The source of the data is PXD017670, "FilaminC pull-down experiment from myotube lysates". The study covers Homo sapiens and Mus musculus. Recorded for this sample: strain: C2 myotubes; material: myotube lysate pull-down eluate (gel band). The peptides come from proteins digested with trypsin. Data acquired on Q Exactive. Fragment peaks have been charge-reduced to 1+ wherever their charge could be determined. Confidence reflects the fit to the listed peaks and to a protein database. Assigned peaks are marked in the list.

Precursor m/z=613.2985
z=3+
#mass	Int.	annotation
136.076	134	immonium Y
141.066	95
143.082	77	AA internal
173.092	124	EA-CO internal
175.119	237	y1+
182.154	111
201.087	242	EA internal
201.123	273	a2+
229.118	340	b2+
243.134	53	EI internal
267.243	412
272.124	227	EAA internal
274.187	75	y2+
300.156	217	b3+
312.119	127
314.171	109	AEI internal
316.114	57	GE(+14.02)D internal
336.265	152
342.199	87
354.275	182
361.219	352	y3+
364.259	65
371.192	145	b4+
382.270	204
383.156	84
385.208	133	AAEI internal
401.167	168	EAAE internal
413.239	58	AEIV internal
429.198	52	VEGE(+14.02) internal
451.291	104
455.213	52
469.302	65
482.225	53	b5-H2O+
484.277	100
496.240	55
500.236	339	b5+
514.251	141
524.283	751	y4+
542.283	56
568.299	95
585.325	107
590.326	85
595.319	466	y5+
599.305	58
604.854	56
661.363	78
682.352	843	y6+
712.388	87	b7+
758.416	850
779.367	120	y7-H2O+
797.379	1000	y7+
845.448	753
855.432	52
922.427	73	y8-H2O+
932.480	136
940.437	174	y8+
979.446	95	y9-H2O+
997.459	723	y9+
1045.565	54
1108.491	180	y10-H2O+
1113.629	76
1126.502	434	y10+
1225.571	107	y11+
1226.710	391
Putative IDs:
#1 VEAAEIVEGE(+14.02)DSAYSVR | fairly high, 90%
Elemental formula: C78H124N20O31
Theoretical neutral mass: 1836.8741 Da
Precursor mass error: -0.3 ppm
Taxon: Homo sapiens
Neutral mass: 1836.874 Da
Order not fixed by the main ion series: V1-E2